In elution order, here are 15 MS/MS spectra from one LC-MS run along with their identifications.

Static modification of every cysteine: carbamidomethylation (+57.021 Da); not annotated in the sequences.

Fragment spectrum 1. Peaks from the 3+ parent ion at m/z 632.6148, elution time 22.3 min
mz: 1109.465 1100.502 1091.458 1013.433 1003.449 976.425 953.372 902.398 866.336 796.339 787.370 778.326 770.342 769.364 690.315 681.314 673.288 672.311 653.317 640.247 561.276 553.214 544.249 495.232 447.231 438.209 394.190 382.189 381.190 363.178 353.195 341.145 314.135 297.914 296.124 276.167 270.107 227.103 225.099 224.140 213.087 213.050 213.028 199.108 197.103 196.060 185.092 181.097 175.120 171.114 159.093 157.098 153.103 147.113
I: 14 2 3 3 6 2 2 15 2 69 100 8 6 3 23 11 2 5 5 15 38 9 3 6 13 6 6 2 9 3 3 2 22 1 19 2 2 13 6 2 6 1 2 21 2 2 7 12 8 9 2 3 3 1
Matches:
  GVSHGGWDPTDPENGNTR	0.99
Explained peaks: 157.098 = b2; 159.093 = imm. W; 171.114 = internal-PT-CO; 175.120 = y1; 181.097 = internal-PT-H2O; 185.092 = internal-DP-CO; 197.103 = internal-SH-CO; 199.108 = internal-PT; 213.087 = internal-DP; 225.099 = internal-SH; 227.103 = internal-PE; 276.167 = y2; 296.124 = internal-DPT-H2O; 314.135 = internal-DPT; 341.145 = internal-PEN; 353.195 = a4; 363.178 = b4-H2O; 381.190 = b4; 394.190 = y7^2; 438.209 = b5; 447.231 = y4; 495.232 = b6; 544.249 = y5-NH3; 561.276 = y5; 653.317 = a7; 672.311 = y6-H2O; 673.288 = y6-NH3; 681.314 = b7; 690.315 = y6; 769.364 = y7-H2O; 770.342 = y7-NH3; 778.326 = b8-H2O; 787.370 = y7; 796.339 = b8; 902.398 = y8; 976.425 = b10-H2O; 1003.449 = y9; 1091.458 = b11-H2O; 1100.502 = y10; 1109.465 = b11

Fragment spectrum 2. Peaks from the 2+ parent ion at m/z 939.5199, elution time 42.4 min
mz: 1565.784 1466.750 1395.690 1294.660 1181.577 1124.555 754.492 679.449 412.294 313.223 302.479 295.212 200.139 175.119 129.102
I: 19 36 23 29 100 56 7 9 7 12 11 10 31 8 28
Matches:
  AKIVATLGPATSTYETVR	0.90
Explained peaks: 175.119 = y1; 200.139 = b2; 295.212 = b3-H2O; 313.223 = b3; 412.294 = b4; 679.449 = b7-H2O; 754.492 = b8; 1124.555 = y10; 1181.577 = y11; 1294.660 = y12; 1466.750 = y14

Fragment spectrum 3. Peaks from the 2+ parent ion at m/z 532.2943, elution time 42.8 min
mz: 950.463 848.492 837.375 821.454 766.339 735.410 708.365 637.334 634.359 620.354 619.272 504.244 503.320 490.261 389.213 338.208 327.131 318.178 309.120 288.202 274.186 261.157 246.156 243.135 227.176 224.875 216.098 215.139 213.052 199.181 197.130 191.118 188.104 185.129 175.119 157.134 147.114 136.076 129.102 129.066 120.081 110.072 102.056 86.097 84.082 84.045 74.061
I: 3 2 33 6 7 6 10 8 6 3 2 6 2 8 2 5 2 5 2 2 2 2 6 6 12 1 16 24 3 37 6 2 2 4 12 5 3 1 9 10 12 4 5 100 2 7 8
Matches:
  EIIAFTAGNK	0.99
Explained peaks: 74.061 = imm. T; 84.045 = imm. E-H2O; 84.082 = imm. K-NH3; 86.097 = imm. L/I; 102.056 = a1; 120.081 = imm. F; 129.066 = internal-AG; 129.102 = y1-H2O; 147.114 = y1; 157.134 = internal-IA-CO; 185.129 = internal-IA; 199.181 = internal-II-CO; 215.139 = a2; 227.176 = internal-II; 243.135 = b2; 261.157 = y2; 318.178 = y3; 338.208 = b3-H2O; 389.213 = y4; 490.261 = y5; 637.334 = y6; 708.365 = y7; 821.454 = y8
Further peaks fit a co-eluting peptide: TNLTMALTAK, 2+, precursor 532.29. Ions: 216.098 = b2; 503.320 = y5; 634.359 = y6; 735.410 = y7; 848.492 = y8

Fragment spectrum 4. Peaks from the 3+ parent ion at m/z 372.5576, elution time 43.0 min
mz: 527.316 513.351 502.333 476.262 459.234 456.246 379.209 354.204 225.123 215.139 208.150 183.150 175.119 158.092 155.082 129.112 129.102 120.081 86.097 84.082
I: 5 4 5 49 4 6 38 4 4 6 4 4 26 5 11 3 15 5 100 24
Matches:
  VKELGLPGFR	0.90
Explained peaks: 84.082 = imm. K-NH3; 86.097 = imm. L/I; 120.081 = imm. F; 129.112 = imm. R; 155.082 = internal-PG; 158.092 = y1-NH3; 175.119 = y1; 379.209 = y3; 459.234 = y4-NH3; 476.262 = y4; 527.316 = b5

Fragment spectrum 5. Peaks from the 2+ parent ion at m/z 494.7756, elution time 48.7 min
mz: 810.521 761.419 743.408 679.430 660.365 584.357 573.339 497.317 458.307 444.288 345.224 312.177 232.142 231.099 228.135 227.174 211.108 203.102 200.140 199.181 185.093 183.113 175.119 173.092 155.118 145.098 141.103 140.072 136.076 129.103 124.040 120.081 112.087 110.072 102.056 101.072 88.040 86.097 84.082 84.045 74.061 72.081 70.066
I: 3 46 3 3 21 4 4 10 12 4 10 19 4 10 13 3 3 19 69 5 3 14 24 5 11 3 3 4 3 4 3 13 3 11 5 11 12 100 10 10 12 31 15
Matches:
  NLTSDLIGR	0.99
Explained peaks: 74.061 = imm. T; 86.097 = imm. L/I; 88.040 = imm. D; 112.087 = imm. R-NH3; 175.119 = y1; 199.181 = internal-LI-CO; 200.140 = a2; 211.108 = b2-NH3; 227.174 = internal-LI; 228.135 = b2; 232.142 = y2; 345.224 = y3; 458.307 = y4; 573.339 = y5; 660.365 = y6; 743.408 = y7-H2O; 761.419 = y7

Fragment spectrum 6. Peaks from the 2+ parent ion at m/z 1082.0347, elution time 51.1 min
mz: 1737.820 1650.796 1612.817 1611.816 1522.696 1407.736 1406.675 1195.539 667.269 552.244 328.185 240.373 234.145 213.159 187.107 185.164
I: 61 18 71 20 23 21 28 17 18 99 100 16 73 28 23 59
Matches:
  LVDVSQDVIIREEDCGTSK	0.90
Explained peaks: 185.164 = a2; 187.107 = internal-VS; 213.159 = b2; 234.145 = y2; 328.185 = b3; 552.244 = y5; 667.269 = y6; 1611.816 = b14

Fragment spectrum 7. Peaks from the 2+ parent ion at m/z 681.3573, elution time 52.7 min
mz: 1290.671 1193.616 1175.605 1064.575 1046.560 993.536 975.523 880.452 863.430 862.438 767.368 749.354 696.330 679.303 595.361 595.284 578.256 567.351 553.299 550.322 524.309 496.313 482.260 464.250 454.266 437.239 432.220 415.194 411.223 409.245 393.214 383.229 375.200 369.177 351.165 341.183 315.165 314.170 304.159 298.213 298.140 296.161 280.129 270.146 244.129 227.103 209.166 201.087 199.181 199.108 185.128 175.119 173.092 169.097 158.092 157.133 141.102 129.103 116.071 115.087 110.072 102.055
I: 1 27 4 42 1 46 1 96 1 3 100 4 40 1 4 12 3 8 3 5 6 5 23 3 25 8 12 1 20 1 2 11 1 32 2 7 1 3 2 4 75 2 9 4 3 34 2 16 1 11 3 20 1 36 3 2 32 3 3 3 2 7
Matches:
  APEALLATYGAER	0.99
Explained peaks: 102.055 = imm. E; 141.102 = a2; 157.133 = internal-AL-CO; 158.092 = y1-NH3; 169.097 = b2; 173.092 = internal-AT; 175.119 = y1; 185.128 = internal-AL; 199.108 = internal-PE-CO; 201.087 = internal-EA; 227.103 = internal-PE; 270.146 = a3; 280.129 = b3-H2O; 296.161 = internal-EAL-H2O; 298.140 = b3; 298.213 = internal-ALL; 304.159 = y2; 314.170 = internal-EAL; 341.183 = a4; 351.165 = b4-H2O; 369.177 = b4; 375.200 = y3; 411.223 = internal-PEAL; 415.194 = y4-NH3; 432.220 = y4; 454.266 = a5; 464.250 = b5-H2O; 482.260 = b5; 524.309 = internal-PEALL; 578.256 = y5-NH3; 595.284 = y5; 679.303 = y6-NH3; 696.330 = y6; 749.354 = y7-H2O; 767.368 = y7; 862.438 = y8-H2O; 863.430 = y8-NH3; 880.452 = y8; 975.523 = y9-H2O; 993.536 = y9; 1046.560 = y10-H2O; 1064.575 = y10; 1175.605 = y11-H2O; 1193.616 = y11; 1290.671 = y12

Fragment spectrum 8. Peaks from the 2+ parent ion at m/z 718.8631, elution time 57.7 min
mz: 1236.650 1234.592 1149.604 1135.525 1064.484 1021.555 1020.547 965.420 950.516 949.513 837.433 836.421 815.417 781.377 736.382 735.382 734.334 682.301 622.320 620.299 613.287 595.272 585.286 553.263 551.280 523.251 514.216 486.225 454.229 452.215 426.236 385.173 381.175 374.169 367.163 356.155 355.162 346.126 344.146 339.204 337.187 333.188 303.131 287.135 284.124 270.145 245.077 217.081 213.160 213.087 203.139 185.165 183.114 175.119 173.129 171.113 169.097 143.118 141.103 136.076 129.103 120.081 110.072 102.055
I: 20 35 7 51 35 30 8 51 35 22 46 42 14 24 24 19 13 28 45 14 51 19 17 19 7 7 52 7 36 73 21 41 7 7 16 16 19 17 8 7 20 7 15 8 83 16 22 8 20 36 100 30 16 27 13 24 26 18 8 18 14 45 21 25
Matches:
  VAPDAPAPATDEVIA	0.90
Explained peaks: 102.055 = imm. E; 143.118 = a2; 171.113 = b2; 203.139 = y2; 270.145 = internal-PAT; 284.124 = internal-APD; 337.187 = internal-APAP; 344.146 = internal-DEV; 346.126 = internal-TDE; 355.162 = internal-APDA; 381.175 = internal-PDAP; 385.173 = internal-PATD; 426.236 = a5; 452.215 = internal-PDAPA; 454.229 = b5; 514.216 = internal-PATDE; 551.280 = b6; 553.263 = internal-PAPATD; 613.287 = internal-PATDEV; 622.320 = b7; 815.417 = y8; 1135.525 = b12; 1234.592 = b13

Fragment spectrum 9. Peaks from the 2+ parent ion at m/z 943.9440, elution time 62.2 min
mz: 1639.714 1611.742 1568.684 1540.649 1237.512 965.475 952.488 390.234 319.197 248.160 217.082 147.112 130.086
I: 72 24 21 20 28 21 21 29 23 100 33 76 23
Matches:
  SEFDWTRPMSPYAATK	0.90
Explained peaks: 130.086 = y1-NH3; 147.112 = y1; 217.082 = b2; 248.160 = y2; 319.197 = y3; 390.234 = y4; 965.475 = y9; 1568.684 = b13; 1639.714 = b14

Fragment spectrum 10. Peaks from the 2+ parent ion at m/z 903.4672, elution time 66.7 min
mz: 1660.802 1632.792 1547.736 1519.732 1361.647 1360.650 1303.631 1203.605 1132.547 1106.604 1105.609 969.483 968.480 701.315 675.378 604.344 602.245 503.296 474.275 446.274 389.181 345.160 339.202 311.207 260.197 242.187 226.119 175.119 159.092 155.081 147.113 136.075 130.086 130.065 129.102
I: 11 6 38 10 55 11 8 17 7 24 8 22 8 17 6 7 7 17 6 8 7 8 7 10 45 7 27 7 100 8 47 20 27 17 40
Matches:
  DSNERVPGIYATGWIK	0.99
Explained peaks: 129.102 = y1-H2O; 130.086 = y1-NH3; 136.075 = imm. Y; 147.113 = y1; 155.081 = internal-PG; 159.092 = imm. W; 242.187 = y2-H2O; 260.197 = y2; 446.274 = y3; 503.296 = y4; 602.245 = b5; 604.344 = y5; 675.378 = y6; 701.315 = b6; 968.480 = b9; 1105.609 = y10; 1303.631 = b12; 1360.650 = b13

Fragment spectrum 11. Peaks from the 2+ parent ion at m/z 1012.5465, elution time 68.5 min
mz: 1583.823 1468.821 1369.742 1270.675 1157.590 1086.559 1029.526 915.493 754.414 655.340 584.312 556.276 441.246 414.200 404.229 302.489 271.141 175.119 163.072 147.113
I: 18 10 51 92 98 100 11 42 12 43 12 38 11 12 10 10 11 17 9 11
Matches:
  AAVGAADVVIAGNPTLAEAASR	0.90
Explained peaks: 175.119 = y1; 404.229 = y4; 441.246 = b6; 556.276 = b7; 655.340 = b8; 754.414 = b9; 915.493 = y9; 1029.526 = y10; 1086.559 = y11; 1157.590 = y12; 1270.675 = y13; 1369.742 = y14; 1468.821 = y15; 1583.823 = y16

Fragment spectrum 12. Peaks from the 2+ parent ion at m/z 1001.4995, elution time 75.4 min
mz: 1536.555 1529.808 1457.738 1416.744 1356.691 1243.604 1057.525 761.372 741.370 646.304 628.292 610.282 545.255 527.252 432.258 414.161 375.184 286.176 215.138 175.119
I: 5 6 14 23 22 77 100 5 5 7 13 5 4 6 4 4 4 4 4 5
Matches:
  ITSGDATLWGPAAEAEASVR	0.90
Explained peaks: 175.119 = y1; 215.138 = b2; 286.176 = internal-ATL; 432.258 = y4; 545.255 = b6; 628.292 = b7-H2O; 646.304 = b7; 741.370 = b8-H2O; 761.372 = y7; 1057.525 = y11; 1243.604 = y12; 1356.691 = y13; 1457.738 = y14

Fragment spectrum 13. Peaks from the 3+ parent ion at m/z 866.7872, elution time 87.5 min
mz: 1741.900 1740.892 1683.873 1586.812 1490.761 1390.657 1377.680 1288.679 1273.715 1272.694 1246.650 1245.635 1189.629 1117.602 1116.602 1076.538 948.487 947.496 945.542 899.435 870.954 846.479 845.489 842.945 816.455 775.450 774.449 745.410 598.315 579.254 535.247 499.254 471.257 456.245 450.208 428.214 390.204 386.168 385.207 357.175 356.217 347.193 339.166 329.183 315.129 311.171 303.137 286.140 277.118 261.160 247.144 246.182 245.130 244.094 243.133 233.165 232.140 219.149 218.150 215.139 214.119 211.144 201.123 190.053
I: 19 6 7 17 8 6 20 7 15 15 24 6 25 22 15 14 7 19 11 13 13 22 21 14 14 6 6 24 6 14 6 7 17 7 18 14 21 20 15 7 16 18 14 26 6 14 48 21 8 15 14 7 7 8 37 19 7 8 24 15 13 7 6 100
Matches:
  [Acetyl]-M[Oxidation]LFEVGETVVYPHHGAATIIEVK	0.90
Explained peaks: 190.053 = b1; 246.182 = y2; 286.140 = internal-EVG; 303.137 = b2; 356.217 = internal-IIE; 390.204 = internal-LFE; 450.208 = b3; 579.254 = b4; 1272.694 = y12

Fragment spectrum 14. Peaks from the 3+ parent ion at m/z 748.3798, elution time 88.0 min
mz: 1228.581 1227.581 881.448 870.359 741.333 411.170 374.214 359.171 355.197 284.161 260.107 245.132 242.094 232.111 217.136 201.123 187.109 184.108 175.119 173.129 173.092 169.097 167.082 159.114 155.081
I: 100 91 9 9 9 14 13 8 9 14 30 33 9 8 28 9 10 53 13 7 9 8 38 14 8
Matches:
  QMVSVATSLVPFLEHDDAQR	0.90
Explained peaks: 175.119 = y1; 232.111 = a2; 242.094 = b2-H2O; 260.107 = b2; 359.171 = b3; 374.214 = y3; 741.333 = y6; 870.359 = y7; 1227.581 = y10; 1228.581 = y10 13C

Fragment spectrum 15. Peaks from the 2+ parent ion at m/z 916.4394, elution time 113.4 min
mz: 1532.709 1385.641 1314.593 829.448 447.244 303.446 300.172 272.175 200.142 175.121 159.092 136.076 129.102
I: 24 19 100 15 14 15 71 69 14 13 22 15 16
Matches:
  WLFAPFDCCALIYR	0.90
Explained peaks: 136.076 = imm. Y; 159.092 = imm. W; 175.121 = y1; 272.175 = a2; 300.172 = b2; 447.244 = b3; 1314.593 = y10; 1385.641 = y11; 1532.709 = y12

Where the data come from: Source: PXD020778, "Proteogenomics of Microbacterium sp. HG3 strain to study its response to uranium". This sample is of Microbacterium sp. origin. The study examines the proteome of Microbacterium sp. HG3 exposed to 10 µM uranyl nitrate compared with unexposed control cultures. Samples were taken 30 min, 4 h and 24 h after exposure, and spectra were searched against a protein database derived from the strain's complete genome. Sample details: strain: HG3. The proteins were cleaved with trypsin. Source instrument: Q Exactive HF.